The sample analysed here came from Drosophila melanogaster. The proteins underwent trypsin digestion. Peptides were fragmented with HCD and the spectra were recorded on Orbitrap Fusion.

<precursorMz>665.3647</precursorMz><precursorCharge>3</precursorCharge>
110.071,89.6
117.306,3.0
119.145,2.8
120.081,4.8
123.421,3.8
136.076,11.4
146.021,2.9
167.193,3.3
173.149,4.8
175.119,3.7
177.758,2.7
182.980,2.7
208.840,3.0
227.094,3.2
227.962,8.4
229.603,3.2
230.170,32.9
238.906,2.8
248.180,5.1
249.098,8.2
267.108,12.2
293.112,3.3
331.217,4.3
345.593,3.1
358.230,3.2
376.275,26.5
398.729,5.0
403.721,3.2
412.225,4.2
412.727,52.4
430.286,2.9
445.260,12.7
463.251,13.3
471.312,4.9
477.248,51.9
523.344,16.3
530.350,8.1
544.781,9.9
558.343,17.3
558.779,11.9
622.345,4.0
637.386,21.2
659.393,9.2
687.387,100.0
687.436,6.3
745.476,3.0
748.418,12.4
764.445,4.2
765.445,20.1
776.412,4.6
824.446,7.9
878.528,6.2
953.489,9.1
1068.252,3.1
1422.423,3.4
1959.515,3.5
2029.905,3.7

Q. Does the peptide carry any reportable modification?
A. Yes, a TMT 6/10/11-plex tag on the N-terminus and a TMT 6/10/11-plex tag on K12.

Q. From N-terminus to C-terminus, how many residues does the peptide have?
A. A total of 12 residues.

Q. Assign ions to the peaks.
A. 110.071 = immonium H, 120.081 = immonium F, 136.076 = immonium Y, 230.170 = whole tag, 249.098 = internal EH-H2O, 267.108 = internal EH, 293.112 = internal EY, 331.217 = b1, 376.275 = y1, 403.721 = b5-H2O 2+, 412.727 = b5 2+, 445.260 = b2, 477.248 = b6 2+, 523.344 = y2, 530.350 = a3, 558.343 = b3, 558.779 = b7 2+, 637.386 = y3, 659.393 = a4, 687.387 = b4, 748.418 = y4-NH3, 765.445 = y4, 824.446 = b5, 878.528 = y5, 953.489 = b6

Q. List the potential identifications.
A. [TMT6plex]-TNLEHEYIQNFK[TMT6plex] [99%]

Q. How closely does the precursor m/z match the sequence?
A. m/z (calc) = 665.3631; error = +2.4 ppm.

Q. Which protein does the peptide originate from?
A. MIP15933p (Eb1-RA, D3DMK3), residues 92 to 103 (other genes whose proteins hold it: 1).